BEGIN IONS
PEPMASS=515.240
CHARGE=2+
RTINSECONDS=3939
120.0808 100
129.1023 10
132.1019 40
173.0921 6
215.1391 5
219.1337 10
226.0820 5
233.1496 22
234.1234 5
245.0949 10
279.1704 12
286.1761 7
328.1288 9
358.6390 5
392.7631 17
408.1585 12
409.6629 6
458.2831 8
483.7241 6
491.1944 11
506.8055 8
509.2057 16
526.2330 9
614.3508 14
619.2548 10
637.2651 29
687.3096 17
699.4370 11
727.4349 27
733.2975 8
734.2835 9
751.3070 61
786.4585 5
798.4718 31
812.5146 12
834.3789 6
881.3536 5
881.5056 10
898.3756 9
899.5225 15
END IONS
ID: M[Oxidation]PYTQNFI - 99%
Elemental formula: C47H68N10O14S
Theoretical neutral mass: 1028.4637 Da
Bond coverage: 6 of 7
Source protein: Aryl hydrocarbon receptor (AHR, P35869)
Protein's organism: Homo sapiens
Assignments: 120.0808 -> imm F | 132.1019 -> y(1) | 245.0949 -> b(2) | 279.1704 -> y(2) | 408.1585 -> b(3) | 491.1944 -> b(4)-H2O | 509.2057 -> b(4) | 619.2548 -> b(5)-H2O | 637.2651 -> b(5) | 687.3096 -> b(6)-CH4SO | 733.2975 -> b(6)-H2O | 734.2835 -> b(6)-NH3 | 751.3070 -> b(6) | 834.3789 -> b(7)-CH4SO | 881.3536 -> b(7)-NH3 | 898.3756 -> b(7)

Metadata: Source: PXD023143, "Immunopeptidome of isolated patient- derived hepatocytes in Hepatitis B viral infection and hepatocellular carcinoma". Species sampled: Homo sapiens. Digestion protocol: none (no protease). Recorded with HCD fragmentation (instrument: Orbitrap Fusion Lumos).